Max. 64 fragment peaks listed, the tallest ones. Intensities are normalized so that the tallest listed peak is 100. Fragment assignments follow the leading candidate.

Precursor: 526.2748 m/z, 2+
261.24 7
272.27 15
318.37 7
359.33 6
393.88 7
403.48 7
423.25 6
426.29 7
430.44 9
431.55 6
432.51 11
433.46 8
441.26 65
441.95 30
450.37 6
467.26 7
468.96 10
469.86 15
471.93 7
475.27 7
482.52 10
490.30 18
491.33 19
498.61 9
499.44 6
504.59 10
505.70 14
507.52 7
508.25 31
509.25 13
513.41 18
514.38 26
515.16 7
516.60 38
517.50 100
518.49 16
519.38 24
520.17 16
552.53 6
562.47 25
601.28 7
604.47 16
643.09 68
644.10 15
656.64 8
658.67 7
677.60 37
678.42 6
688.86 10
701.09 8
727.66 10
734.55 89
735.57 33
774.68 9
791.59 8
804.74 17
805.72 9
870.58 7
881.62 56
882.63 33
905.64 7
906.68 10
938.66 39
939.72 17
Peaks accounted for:
y2	261.24
y5	562.47
y6	677.60
y7	734.55
y8	881.62
y8²⁺	441.26
y9	938.66
y9²⁺	469.86
b3	318.37
b5	490.30
b7	678.42
b8	791.59
b9	905.64
p-H2O²⁺	517.50
y7 isotope	735.57
y8 isotope	882.63
y9 isotope	939.72
Top candidate: LGFGDSTINK
How sure: 0.99
Molecular formula: C46H74N12O16 | Calculated mass: 1050.5346 Da | Explained intensity: 48% | Cleavages seen: 8 of 9 | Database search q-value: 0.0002 | Neutral mass: 1050.535 Da

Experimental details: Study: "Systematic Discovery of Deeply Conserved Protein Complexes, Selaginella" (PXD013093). Species: Selaginella moellendorffii. Recorded for this sample: run type: fraction series; material: green tissue; extract: native protein extract, size exclusion chromatography; fraction: SEC fraction 03. The enzyme used for digestion was trypsin. The experiment used Orbitrap Fusion Lumos as its mass spectrometer. MS2 resolution: low (0.5 m/z tolerance).